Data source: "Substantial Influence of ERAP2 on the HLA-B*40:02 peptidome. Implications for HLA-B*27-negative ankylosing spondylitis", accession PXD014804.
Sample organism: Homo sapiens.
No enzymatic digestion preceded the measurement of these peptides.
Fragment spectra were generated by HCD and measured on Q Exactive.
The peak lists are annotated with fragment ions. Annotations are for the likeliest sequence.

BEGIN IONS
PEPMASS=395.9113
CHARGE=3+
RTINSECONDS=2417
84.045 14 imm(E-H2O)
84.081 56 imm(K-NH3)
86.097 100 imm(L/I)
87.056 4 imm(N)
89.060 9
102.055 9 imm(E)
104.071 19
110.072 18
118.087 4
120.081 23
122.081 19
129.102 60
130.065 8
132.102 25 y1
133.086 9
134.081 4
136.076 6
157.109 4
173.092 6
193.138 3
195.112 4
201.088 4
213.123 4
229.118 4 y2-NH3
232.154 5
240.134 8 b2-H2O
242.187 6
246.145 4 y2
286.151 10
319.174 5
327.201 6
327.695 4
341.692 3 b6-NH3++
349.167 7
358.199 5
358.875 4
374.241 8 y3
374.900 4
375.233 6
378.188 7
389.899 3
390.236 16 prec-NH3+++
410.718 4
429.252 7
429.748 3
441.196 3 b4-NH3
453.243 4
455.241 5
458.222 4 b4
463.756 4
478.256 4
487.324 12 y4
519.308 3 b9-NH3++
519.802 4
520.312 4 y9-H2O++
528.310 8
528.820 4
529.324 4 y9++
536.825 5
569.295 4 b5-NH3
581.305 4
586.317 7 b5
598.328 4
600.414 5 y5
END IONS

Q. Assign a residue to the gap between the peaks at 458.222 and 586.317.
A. Delta = 128.095; match: lysine (K) (residue mass 128.095).

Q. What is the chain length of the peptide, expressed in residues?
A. Length: 10 residues.

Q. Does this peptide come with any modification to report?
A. No.

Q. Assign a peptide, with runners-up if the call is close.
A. KEAEKIIKNL
Match probability: 95%

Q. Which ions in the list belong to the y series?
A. y1, y2, y3, y4, y5 and y9.

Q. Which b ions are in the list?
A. b4 and b5.